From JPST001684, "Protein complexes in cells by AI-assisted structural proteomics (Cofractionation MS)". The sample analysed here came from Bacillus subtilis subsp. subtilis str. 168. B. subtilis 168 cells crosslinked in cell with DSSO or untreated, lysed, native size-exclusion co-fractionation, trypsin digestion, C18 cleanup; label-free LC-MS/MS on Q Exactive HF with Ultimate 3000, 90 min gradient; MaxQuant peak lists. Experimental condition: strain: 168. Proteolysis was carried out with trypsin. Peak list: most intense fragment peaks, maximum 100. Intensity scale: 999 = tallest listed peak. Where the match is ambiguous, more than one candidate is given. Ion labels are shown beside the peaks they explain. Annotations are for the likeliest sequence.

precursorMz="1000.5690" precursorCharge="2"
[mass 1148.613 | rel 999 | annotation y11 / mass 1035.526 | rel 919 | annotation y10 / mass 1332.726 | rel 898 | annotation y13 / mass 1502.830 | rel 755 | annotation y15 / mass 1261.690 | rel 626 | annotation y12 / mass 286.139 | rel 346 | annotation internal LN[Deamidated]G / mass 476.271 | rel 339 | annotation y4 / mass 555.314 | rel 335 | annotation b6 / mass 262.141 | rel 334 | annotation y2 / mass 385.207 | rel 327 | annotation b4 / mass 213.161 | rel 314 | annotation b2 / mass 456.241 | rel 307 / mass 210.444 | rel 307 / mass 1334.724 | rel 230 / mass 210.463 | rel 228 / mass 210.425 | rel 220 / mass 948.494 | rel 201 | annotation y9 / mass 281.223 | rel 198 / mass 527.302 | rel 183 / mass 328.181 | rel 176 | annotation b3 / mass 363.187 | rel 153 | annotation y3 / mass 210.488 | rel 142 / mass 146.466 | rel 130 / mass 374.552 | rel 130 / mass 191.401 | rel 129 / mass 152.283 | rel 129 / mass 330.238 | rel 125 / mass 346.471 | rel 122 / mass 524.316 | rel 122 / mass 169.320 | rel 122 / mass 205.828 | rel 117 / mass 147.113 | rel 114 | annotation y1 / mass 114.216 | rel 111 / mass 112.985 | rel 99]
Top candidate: VLN[Deamidated]GLGIAIISTSQGVLTDK
Match confidence: very strong, 98%
Chemical formula: C88H154N22O30 | Calculated mass: 1999.1201 Da | Error: +1.7 ppm | Matched intensity: 68% | Backbone bonds with an ion: 14 of 19 | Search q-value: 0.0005 | Protein match: Small ribosomal subunit protein uS8 (rpsH, P12879) | Residues: 97-116